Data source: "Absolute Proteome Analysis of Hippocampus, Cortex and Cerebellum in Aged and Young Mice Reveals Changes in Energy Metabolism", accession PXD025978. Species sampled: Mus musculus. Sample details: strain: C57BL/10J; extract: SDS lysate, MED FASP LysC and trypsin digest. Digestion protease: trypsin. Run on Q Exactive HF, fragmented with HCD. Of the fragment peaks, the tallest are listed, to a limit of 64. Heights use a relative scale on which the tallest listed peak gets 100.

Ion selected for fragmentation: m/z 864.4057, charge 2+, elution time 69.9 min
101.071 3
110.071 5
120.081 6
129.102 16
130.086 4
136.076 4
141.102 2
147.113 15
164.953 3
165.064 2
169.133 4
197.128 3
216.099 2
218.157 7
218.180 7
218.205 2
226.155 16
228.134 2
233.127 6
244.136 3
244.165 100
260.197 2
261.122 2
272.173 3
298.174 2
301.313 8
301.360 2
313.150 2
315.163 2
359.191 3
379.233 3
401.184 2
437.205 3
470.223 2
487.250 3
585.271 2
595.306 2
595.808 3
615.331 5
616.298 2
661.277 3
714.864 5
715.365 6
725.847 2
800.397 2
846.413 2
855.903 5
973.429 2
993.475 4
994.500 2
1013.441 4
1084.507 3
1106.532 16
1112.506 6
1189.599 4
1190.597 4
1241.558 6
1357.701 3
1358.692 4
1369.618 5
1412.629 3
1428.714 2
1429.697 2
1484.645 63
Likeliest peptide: [-17.0265]-QEFPREGWVEQDPK
ID confidence: 90%
Modifications: cyclisation to pyroglutamate on the N-terminus
Elemental formula: C78H110N20O25
Monoisotopic mass: 1726.7951 Da
Explained intensity: 61%
Backbone bonds with an ion: 6 of 13
Residues the ladder does not order: Q1-W8
Peak assignments:
- y1, 147.113
- y2, 244.165
- y3, 359.191
- y4, 487.250
- y5, 616.298
- y6, 715.365
- b8, 1013.441
- b9, 1112.506
- b10, 1241.558
- b11, 1369.618
- b12, 1484.645
- y1-H2O, 129.102
- y1-NH3, 130.086
- y2-H2O, 226.155
- y4-NH3, 470.223
- Imm-Q, 101.071
- Imm-F, 120.081